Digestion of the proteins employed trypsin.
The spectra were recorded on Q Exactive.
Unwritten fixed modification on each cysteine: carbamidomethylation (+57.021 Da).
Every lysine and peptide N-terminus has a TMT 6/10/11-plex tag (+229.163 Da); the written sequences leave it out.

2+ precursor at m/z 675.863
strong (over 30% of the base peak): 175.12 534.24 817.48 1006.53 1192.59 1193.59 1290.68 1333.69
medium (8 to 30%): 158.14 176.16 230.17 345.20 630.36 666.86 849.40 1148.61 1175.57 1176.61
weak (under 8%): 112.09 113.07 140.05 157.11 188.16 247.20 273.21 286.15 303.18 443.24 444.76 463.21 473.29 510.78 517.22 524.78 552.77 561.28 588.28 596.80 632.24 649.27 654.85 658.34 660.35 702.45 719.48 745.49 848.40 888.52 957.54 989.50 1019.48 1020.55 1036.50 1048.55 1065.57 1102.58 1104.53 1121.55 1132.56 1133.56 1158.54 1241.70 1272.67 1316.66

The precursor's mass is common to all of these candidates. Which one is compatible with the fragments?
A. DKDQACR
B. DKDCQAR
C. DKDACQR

Answer: C

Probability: 99%
Ion assignments:
  112.09 immonium R-NH3
  157.11 y1-H2O+
  175.12 y1+
  230.17 cleaved tag
  286.15 y2-NH3+
  303.18 y2+
  345.20 b1+
  444.76 b4++
  463.21 y3+
  473.29 internal-KD
  517.22 y4-NH3+
  524.78 b5++
  534.24 y4+
  632.24 y5-NH3+
  649.27 y5+
  666.86 parent-H2O++
  702.45 b2+
  817.48 b3+
  888.52 b4+
  989.50 y6-NH3+
  1006.53 y6+
  1020.55 a5+
  1048.55 b5+
  1148.61 a6+
  1176.61 b6+